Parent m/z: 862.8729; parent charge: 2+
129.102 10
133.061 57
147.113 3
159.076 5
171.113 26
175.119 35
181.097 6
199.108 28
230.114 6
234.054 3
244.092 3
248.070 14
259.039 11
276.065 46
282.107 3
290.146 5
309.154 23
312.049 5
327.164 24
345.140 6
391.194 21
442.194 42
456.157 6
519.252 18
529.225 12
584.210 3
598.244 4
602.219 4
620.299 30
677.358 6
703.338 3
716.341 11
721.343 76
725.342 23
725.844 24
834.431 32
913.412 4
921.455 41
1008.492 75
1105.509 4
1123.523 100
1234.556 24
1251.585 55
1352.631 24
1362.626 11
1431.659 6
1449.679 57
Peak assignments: 1123.52 -> y10, 721.34 -> y6, 1008.49 -> y9, 1449.68 -> y13, 1251.59 -> y11, 276.07 -> b2, 442.19 -> int(PTQD), 921.46 -> y8, 175.12 -> y1, 834.43 -> y7, 620.30 -> y5, 199.11 -> int(PT), 171.11 -> int(PT-CO), 725.84 -> y13^2 isotope, 327.16 -> int(PTQ), 1352.63 -> y12, 1234.56 -> y11-NH3, 309.15 -> int(PTQ-H2O), 725.34 -> y13^2, 391.19 -> y3, 519.25 -> y4, 248.07 -> a2, 529.23 -> int(PTQDS), 716.34 -> y13-H2O^2, 181.10 -> int(PT-H2O), 1431.66 -> y13-H2O, 230.11 -> int(TQ), 456.16 -> b4-H2O, 345.14 -> int(TQD), 290.15 -> y2, 602.22 -> b5, 1105.51 -> y10-H2O, 584.21 -> b5-H2O, 703.34 -> y6-H2O, 244.09 -> int(QD)
Shortlist:
1) DC[Carbamidomethyl]PTQDSSITTQTDR (prob. 99%)
Elemental formula: C66H109N21O31S
Monoisotopic mass: 1723.7319 Da
Error: -0.4 ppm
Explained intensity: 88%
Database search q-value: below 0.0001
Precursor neutral mass: 1723.731 Da
Residues the ladder does not order: D1-C2

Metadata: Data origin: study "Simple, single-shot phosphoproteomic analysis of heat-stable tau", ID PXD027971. The study's record names Macaca mulatta and Rattus norvegicus. Sample details: material: dorsolateral prefrontal cortex; time: 15.5 years of age; age group: young; extract: heat-stable fraction, total lysate (unenriched). The proteins had been digested by trypsin. For these measurements the instrument was Q Exactive.